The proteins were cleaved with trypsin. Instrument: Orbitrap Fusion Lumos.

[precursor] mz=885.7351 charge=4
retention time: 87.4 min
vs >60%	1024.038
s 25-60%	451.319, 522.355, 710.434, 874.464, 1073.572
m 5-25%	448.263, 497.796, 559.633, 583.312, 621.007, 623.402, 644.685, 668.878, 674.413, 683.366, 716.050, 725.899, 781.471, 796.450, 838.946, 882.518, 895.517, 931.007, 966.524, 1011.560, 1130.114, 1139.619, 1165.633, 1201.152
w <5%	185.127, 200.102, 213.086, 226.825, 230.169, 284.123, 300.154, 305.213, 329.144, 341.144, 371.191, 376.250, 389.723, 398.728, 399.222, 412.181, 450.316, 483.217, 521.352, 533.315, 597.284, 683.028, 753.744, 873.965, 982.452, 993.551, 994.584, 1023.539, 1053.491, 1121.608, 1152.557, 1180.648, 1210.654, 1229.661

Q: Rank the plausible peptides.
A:
- [TMTpro]-AGYSLVVADRNPEAIADVIAAGAETASTAK[TMTpro] 0.99

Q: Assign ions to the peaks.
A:
- 185.127: internal AI
- 200.102: internal AAG
- 300.154: internal IAD
- 305.213: cleaved tag
- 329.144: internal AGAE
- 341.144: internal NPE
- 371.191: internal AIAD
- 376.250: b(1)
- 399.222: internal IADV
- 412.181: internal NPEA
- 451.319: y(1)
- 522.355: y(2)
- 597.284: internal PEAIAD
- 623.402: y(3)
- 668.878: b(10)²⁺
- 683.366: b(4)
- 710.434: y(4)
- 725.899: b(11)²⁺
- 781.471: y(5)
- 796.450: b(5)
- 838.946: b(13)²⁺
- 874.464: b(14)²⁺
- 882.518: y(6)
- 895.517: b(6)
- 931.007: b(15)²⁺
- 966.524: b(16)²⁺
- 993.551: y(7)-H2O
- 994.584: b(7)
- 1011.560: y(7)
- 1024.038: b(17)²⁺
- 1073.572: b(18)²⁺
- 1121.608: y(9)-H2O
- 1130.114: b(19)²⁺
- 1139.619: y(9)
- 1165.633: b(20)²⁺
- 1180.648: b(9)
- 1201.152: b(21)²⁺
- 1210.654: y(10)
- 1229.661: b(22)²⁺

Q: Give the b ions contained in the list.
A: b1, b4, b5, b6, b7, b9, b10, b11, b13, b14, b15, b16, b17, b18, b19, b20, b21 and b22.